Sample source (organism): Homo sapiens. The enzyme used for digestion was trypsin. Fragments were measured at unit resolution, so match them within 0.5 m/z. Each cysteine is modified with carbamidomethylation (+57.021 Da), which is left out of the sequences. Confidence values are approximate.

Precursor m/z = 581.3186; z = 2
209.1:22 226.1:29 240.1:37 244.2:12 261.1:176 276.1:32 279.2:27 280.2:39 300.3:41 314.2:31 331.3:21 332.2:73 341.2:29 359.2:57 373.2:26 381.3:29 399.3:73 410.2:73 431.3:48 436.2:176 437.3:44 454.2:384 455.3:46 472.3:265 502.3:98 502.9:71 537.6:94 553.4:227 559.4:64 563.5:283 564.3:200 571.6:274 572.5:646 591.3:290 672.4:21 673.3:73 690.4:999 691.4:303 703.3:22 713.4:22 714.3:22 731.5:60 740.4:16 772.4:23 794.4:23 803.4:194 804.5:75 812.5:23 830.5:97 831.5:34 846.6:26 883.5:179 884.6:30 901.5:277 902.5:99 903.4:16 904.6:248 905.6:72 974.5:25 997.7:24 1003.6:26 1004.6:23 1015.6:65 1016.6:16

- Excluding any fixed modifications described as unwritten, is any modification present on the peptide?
  None to report.

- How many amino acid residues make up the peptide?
  It contains 10 residues.

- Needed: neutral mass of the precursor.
  In daltons, 1160.623, from (m/z − 1.00728) × 2.

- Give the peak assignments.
  y2-H2O at 226.1, b2-H2O at 240.1, y2 at 244.2, y3-H2O at 341.2, y3 at 359.2, y4-H2O at 454.2, y4 at 472.3, y5-H2O at 553.4, p-H2O++ at 572.5, b5 at 591.3, b6-NH3 at 673.3, b6 at 690.4, b6 isotope at 691.4, b7 at 803.4, b7 isotope at 804.5, b8-NH3 at 901.5, b8-NH3 isotope at 902.5, y8 at 904.6, y8 isotope at 905.6, b9 at 1015.6, b9 isotope at 1016.6

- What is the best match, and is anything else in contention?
  RTMTTVLDPK - 99%

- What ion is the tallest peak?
  It is b6 at m/z 690.4: the first 6 residues (RTMTTV), charge 1+.

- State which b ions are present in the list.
  b5, b6, b7 and b9.